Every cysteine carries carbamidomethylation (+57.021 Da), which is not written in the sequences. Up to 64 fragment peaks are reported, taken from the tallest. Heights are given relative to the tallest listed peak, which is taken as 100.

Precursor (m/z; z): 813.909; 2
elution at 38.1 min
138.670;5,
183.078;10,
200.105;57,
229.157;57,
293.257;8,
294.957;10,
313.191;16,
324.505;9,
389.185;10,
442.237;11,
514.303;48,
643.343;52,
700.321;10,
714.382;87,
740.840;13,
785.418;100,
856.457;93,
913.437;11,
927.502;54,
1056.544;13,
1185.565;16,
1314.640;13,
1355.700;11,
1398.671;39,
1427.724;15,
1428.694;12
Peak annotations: {"y2+ +PL": 229.157, "y4+ +ER": 514.303, "y5+ +E": 643.343, "y6+ +A": 714.382, "y7+ +A": 785.418, "y8+ +A": 856.457, "y9+ +A": 927.502, "y10+ +E": 1056.544, "y11+ +E": 1185.565, "y12+ +E": 1314.640, "y13+ +L": 1427.724, "b2+ +AQ": 200.105, "b3+ +L": 313.191, "b4+ +E": 442.237, "b6+ +EE": 700.321, "b9+ +AAA": 913.437, "b13+": 1398.671, "b2-NH3+": 183.078}
Top candidate: AQLEEEAAAAEERPL - confident, 99%
Modified residues: none
Molecular formula: C68H111N19O27
Bonds covered: 11 of 14
Protein's organism: Homo sapiens
Stretches of unproven order: A1-Q2, E12-R13, P14-L15

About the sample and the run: Material from Homo sapiens was analysed. Fragmentation method: HCD.